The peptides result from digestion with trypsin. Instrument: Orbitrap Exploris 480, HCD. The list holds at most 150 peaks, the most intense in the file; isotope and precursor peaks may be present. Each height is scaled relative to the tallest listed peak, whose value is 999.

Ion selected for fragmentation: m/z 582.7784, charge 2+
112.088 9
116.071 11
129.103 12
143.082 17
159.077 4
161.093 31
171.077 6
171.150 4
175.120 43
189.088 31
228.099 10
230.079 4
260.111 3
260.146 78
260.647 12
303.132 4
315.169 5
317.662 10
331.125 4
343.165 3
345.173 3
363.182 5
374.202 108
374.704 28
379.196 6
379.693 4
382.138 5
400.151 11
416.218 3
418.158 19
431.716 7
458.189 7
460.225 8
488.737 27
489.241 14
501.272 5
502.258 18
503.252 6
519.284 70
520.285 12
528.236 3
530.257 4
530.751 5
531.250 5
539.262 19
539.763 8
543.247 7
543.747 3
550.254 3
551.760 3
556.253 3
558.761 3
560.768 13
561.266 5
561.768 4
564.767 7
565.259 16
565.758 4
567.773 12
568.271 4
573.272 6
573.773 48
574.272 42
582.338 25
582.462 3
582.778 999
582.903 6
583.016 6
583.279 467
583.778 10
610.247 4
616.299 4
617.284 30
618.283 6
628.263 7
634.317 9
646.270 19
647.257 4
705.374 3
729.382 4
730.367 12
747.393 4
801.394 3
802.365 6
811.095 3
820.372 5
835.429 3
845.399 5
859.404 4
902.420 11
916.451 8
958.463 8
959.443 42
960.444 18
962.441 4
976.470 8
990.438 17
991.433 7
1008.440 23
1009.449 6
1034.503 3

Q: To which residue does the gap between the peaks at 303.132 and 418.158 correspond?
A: The gap equals 115.026 and corresponds to aspartate (D), which has a residue mass of 115.027.

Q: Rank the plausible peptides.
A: STGGDIDGMRR
Probability: 99%

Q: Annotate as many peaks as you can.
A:
| m/z | ion |
|---|---|
| 175.120 | y1 |
| 519.284 | y4 |
| 634.317 | y5 |
| 317.662 | y5^2 |
| 747.393 | y6 |
| 374.202 | y6^2 |
| 431.716 | y7^2 |
| 460.225 | y8^2 |
| 976.470 | y9 |
| 488.737 | y9^2 |
| 539.262 | y10^2 |
| 189.088 | b2 |
| 303.132 | b4 |
| 418.158 | b5 |
| 646.270 | b7 |
| 990.438 | b10 |
| 501.272 | y4-H2O |
| 502.258 | y4-NH3 |
| 616.299 | y5-H2O |
| 617.284 | y5-NH3 |
| 729.382 | y6-H2O |
| 730.367 | y6-NH3 |
| 845.399 | y7-NH3 |
| 902.420 | y8-NH3 |
| 958.463 | y9-H2O |
| 959.443 | y9-NH3 |
| 530.257 | y10-H2O^2 |
| 530.751 | y10-NH3^2 |
| 171.077 | b2-H2O |
| 228.099 | b3-H2O |
| 400.151 | b5-H2O |
| 628.263 | b7-H2O |
| 161.093 | a2 |
| 962.441 | a10 |
| 573.773 | precursor-H2O^2 |
| 582.778 | precursor^2 |
| 159.077 | internal-TG |
| 230.079 | internal-GGD |
| 331.125 | internal-TGGD |
| 343.165 | internal-GGDI |
| 345.173 | internal-GMR |
| 112.088 | R-NH3 immonium |
| 374.704 | y6^2 M+1 |
| 489.241 | y9^2 M+1 |
| 520.285 | y4 M+1 |
| 531.250 | y10-NH3^2 M+1 |
| 539.763 | y10^2 M+1 |
| 574.272 | precursor-H2O^2 M+1 |
| 583.279 | precursor^2 M+1 |
| 583.778 | precursor^2 M+2 |
| 618.283 | y5-NH3 M+1 |
| 960.444 | y9-NH3 M+1 |
| 991.433 | b10 M+1 |